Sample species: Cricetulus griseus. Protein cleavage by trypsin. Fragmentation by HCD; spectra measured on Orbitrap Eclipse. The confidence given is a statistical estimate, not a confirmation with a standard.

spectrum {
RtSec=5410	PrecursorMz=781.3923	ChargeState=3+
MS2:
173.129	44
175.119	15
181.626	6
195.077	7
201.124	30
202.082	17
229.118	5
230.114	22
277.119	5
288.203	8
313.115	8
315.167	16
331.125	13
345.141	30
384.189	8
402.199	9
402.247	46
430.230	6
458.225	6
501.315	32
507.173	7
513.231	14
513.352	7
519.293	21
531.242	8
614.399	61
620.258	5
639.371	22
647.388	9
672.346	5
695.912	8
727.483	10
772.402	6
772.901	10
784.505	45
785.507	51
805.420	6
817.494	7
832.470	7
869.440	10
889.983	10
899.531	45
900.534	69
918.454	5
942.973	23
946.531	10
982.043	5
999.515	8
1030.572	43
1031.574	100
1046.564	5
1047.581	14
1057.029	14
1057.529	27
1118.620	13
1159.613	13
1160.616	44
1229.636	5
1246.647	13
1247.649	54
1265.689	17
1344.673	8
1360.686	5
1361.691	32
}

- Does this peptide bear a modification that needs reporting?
  No, none.

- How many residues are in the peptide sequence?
  Length: 20 residues.

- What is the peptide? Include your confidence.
  TQDIFEDDIFATEAVKPFQK, 99%

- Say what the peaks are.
  y4 (519.293) | y5 (647.388) | y7 (817.494) | y8 (946.531) | y9 (1047.581) | y10 (1118.620) | y11 (1265.689) | y15++ (869.440) | y16++ (942.973) | y17++ (999.515) | y18++ (1057.029) | b2 (230.114) | b3 (345.141) | b4 (458.225) | a4 (430.230) | int. FEDD (507.173) | y18++ 13C (1057.529)
Likely also present: SLNSEMDGILVNLR, 2+, precursor 780.91. Ions: y1 (175.119) | b2 (201.124) | y2 (288.203) | b3 (315.167) | b4 (402.199) | y3 (402.247) | y4 (501.315) | b5 (531.242) | y5 (614.399) | y6 (727.483) | y7 (784.505) | y8 (899.531) | y9 (1030.572) | y10 (1159.613) | y11 (1246.647) | y12 (1360.686)